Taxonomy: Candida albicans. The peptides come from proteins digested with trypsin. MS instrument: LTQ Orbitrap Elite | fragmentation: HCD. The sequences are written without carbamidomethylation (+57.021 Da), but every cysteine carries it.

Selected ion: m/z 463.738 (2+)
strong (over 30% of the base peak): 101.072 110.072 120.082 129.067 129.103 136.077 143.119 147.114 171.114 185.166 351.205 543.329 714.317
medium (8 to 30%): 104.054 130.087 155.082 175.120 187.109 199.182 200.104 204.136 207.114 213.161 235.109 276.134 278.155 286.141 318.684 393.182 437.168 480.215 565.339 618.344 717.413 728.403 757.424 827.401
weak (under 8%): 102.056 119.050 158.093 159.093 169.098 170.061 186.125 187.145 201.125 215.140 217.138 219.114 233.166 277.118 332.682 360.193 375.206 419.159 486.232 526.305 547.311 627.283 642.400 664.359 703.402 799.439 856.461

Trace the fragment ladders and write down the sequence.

Converting the precursor at m/z 463.738 (2+) to neutral mass gives 925.461 Da.

Take water plus a proton (19.018) as the start and read the y series from the C-terminus:
y1 147.114: +128.096 = K
y2 278.155: +131.041 = M
y3 393.182: +115.027 = D
y4 480.215: +87.033 = S
y5 627.283: +147.068 = F
y6 714.317: +87.034 = S
y7 827.401: +113.084 = L/I
Whole peptide (MH+) minus the last y ion: 99.07 = V

The match is VLSFSDMK (calculated mass 925.458 Da). The steps do not tell L from I, so the letters chosen there are not shown by the ladders.

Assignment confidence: 0.99
Interpreted peaks: 147.114 (y1), 278.155 (y2), 393.182 (y3), 480.215 (y4), 627.283 (y5), 714.317 (y6), 827.401 (y7), 213.161 (b2), 129.103 (y1-18), 130.087 (y1-17), 185.166 (a2), 437.168 (int. SFSD), 104.054 (M immonium), 120.082 (F immonium)
Another precursor seems to contribute: AGAYTIFGK, charge 2, m/z 464.25; its peaks: 129.067 (b2), 200.104 (b3), 204.136 (y2), 351.205 (y3), 565.339 (y5), 728.403 (y6), 799.439 (y7), 856.461 (y8)